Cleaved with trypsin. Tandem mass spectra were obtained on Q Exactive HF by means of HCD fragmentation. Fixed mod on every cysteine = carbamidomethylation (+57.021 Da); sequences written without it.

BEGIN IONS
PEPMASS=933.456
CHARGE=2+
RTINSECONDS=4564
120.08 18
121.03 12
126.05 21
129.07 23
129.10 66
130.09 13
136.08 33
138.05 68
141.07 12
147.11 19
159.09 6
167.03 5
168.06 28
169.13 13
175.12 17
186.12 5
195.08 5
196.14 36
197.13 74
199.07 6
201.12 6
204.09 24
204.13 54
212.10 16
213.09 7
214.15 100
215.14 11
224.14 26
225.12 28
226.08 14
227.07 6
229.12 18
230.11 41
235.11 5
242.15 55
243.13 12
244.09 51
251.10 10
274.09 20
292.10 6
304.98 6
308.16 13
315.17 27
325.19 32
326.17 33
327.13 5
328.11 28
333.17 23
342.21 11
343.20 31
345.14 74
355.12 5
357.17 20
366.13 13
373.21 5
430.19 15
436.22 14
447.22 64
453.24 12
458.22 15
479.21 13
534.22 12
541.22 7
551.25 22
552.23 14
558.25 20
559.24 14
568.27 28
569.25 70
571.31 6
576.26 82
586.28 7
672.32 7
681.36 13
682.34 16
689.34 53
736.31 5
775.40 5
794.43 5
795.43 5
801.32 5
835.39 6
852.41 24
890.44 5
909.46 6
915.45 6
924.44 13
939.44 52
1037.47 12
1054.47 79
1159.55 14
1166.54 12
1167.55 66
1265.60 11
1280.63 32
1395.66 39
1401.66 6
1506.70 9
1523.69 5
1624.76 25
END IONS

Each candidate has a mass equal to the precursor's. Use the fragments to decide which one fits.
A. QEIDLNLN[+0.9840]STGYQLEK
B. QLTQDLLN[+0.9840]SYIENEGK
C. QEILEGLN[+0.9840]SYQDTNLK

It is B, QLTQDLLN[+0.9840]SYIENEGK. The counts of b and y ions that match are 1 for A, 16 for B and 1 for C.

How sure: confident
Fragment assignments: 214.15: a2; 576.26: y5; 1054.47: y9; 197.13: internal LT-H2O; 345.14: internal TQD; 569.25: b5-NH3; 1167.55: y10; 129.10: y1-H2O; 447.22: y4; 242.15: b2; 204.13: y2; 689.34: y6; 939.44: y8; 244.09: internal QD; 230.11: internal TQ; 1395.66: y12; 326.17: b3-NH3; 136.08: imm. Y; 1280.63: y11; 325.19: b3-H2O; 343.20: b3; 225.12: b2-NH3; 568.27: b5-H2O; 315.17: y3-H2O; 224.14: b2-H2O; 1624.76: y14; 852.41: y7; 333.17: y3; 558.25: y5-H2O; 357.17: internal QDL; 147.11: y1; 229.12: internal DL; 682.34: b6-NH3; 212.10: internal TQ-H2O; 430.19: y4-NH3; 559.24: y5-NH3; 1159.55: b10-H2O; 924.44: p-H2O²⁺; 479.21: internal LN[+0.9840]SY; 130.09: y1-NH3; 681.36: b6-H2O; 453.24: b4-H2O; 243.13: internal IE; 215.14: internal LT; 251.10: internal SY; 1506.70: y13-NH3; 672.32: y6-NH3; 586.28: b5; 201.12: internal DL-CO; 909.46: b8-H2O; 835.39: y7-NH3; 795.43: b7-NH3; 794.43: b7-H2O; 186.12: y2-H2O; 327.13: internal TQD-H2O